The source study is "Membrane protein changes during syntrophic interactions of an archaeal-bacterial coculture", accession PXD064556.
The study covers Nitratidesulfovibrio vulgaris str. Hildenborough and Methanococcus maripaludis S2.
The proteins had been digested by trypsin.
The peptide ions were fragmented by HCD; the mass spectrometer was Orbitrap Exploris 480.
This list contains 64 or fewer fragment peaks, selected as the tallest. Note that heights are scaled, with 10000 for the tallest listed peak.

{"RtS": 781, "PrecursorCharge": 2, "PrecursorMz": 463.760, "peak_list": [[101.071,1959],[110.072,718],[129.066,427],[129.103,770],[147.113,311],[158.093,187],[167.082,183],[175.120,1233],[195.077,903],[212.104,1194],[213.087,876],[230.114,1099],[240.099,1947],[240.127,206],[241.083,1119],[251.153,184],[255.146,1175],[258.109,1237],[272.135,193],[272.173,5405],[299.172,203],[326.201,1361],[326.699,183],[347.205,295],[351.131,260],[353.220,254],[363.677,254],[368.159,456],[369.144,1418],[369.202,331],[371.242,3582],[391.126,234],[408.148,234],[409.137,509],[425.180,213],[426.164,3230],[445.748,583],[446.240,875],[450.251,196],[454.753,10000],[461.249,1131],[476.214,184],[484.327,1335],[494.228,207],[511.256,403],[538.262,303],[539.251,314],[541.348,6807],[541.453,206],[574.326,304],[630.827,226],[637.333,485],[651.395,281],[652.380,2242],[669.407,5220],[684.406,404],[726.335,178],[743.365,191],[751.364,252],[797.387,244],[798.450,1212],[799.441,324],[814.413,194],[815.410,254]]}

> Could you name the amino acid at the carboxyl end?
Arginine, i.e. R.

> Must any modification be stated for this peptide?
None.

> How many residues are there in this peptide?
The peptide is 8 residues long.

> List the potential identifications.
QEQGLVPR [very high]

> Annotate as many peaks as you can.
y(1)	175.120
y(2)	272.173
y(3)	371.242
y(4)	484.327
y(5)	541.348
y(6)	669.407
y(7)	798.450
b(2)	258.109
y(1)-NH3	158.093
y(2)-NH3	255.146
y(6)-NH3	652.380
b(2)-H2O	240.099
b(2)-NH3	241.083
b(3)-H2O	368.159
b(3)-NH3	369.144
b(4)-H2O	425.180
b(4)-NH3	426.164
b(5)-H2O	538.262
b(5)-NH3	539.251
b(6)-H2O	637.333
a(1)	101.071
a(2)	230.114
precursor-H2O 2+	454.753
int. QGL	299.172